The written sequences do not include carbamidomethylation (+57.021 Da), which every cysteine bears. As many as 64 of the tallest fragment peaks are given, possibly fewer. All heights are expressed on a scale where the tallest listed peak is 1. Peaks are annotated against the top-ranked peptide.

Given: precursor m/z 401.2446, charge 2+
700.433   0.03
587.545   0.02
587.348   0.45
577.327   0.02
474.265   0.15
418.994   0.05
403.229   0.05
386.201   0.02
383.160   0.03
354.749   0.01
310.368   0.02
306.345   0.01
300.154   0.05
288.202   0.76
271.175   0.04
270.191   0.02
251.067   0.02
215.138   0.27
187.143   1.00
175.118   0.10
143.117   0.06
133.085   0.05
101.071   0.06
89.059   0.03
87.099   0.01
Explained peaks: y1+ +R = 175.12, y2+ +L = 288.20, y3+ +D = 403.23, y4+ +A = 474.27, y5+ +I = 587.35, y6+ +L = 700.43, b2+ +TL = 215.14, y2-H2O+ = 270.19, y2-NH3+ = 271.18, y3-NH3+ = 386.20, a2+ = 187.14, internal IAD = 300.15
ID: TLIADLR
ID confidence: 0.99
Runners-up: none
Matched intensity: 89%
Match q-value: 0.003
Protein's organism: Mycolicibacterium smegmatis
Precursor neutral mass: 800.475 Da
Order not fixed by the main ion series: none

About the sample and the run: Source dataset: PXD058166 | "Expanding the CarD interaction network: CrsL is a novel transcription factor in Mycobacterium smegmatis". The specimen is from Mycolicibacterium smegmatis. Sample conditions: material: cells; genotype: CarD-FLAG; treatment: anhydrotetracycline induction; dose: 1 ng/mL anhydrotetracycline; time: stationary phase (24 h); medium: Middlebrook 7H9 with 0.2% glycerol and 0.05% Tween 80; extract: anti-FLAG immunoprecipitation eluate. Cleaved with trypsin. The fragmentation method was HCD, and the measurements were made on Orbitrap Fusion Lumos.